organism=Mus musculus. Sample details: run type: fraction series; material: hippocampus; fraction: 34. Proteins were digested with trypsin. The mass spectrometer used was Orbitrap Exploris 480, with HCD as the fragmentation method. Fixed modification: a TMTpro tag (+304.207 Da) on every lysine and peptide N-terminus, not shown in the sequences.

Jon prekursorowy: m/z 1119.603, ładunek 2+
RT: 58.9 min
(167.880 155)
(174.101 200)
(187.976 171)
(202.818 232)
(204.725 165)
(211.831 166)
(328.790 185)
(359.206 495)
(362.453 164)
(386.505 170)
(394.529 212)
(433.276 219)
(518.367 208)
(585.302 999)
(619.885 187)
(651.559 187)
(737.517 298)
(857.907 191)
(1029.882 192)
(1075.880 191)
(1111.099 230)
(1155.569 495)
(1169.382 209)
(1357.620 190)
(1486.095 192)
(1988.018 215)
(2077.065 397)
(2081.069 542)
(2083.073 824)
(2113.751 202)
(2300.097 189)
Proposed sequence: KGSSDELQAEPEPSR
Match confidence: high, 90%
Could also be: -
Measured neutral mass: 2237.191 Da; Order not fixed by the main ion series: G2-S3, S4-D5, E6-E10, P11-E12, P13-R15
What each peak is:
  359.206 y3
  585.302 y5
  1155.569 y10
  1357.620 y12
  737.517 b1